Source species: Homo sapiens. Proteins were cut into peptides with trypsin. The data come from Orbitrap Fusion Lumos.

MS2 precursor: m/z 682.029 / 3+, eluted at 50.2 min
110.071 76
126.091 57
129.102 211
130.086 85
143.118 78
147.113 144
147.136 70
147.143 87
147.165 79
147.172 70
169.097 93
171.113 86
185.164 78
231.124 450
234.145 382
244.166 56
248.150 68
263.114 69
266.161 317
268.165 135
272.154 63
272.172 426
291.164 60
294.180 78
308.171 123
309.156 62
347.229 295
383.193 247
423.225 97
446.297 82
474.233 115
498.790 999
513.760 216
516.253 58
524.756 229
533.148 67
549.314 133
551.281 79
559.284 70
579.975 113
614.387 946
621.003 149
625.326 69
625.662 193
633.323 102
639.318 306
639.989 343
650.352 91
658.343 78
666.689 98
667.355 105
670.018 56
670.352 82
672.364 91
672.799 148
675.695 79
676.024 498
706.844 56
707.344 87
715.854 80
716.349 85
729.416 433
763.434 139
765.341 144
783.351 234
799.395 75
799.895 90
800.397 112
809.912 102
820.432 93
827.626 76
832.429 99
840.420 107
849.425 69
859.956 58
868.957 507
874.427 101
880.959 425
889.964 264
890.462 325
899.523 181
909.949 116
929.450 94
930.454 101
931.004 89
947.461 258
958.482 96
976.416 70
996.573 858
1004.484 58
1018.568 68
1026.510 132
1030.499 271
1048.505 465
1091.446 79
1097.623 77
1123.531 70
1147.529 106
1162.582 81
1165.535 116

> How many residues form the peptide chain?
19 residues.

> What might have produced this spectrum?
KHPPVESGDTPK(+42.01)DPAVISK
Confidence: 90%

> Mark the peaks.
110.071 is imm(H), 126.091 is imm(K(ac)-17), 129.102 is y1-18, 130.086 is y1-17, 143.118 is imm(K(ac)), 147.113 is y1, 169.097 is PA internal, 171.113 is AV internal, 234.145 is y2, 248.150 is b2-18, 266.161 is b2, 268.165 is PK(+42.01) internal, 294.180 is PPV internal, 347.229 is y3, 383.193 is PK(+42.01)D internal, 423.225 is PPVE internal, 446.297 is y4, 474.233 is b9^2, 498.790 is y9^2, 524.756 is b10^2, 549.314 is y10^2, 551.281 is PK(+42.01)DPA internal, 614.387 is y6, 650.352 is PK(+42.01)DPAV internal, 658.343 is b12^2, 676.024 is p-18^3, 706.844 is b13-18^2, 707.344 is b13-18^2+i, 715.854 is b13^2, 716.349 is b13^2+i, 729.416 is y7, 799.895 is b15^2, 800.397 is b15^2+i, 832.429 is b8, 840.420 is b16-18^2, 849.425 is b16^2, 880.959 is y17-18^2, 889.964 is y17^2, 890.462 is y17^2+i, 899.523 is y8, 929.450 is b9-18, 930.454 is b9-18+i, 947.461 is b9, 958.482 is y18^2, 996.573 is y9, 1030.499 is b10-18, 1048.505 is b10, 1097.623 is y10

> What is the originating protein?
DNA (cytosine-5)-methyltransferase 3A (DNMT3A, Q9Y6K1), residues 56 to 74.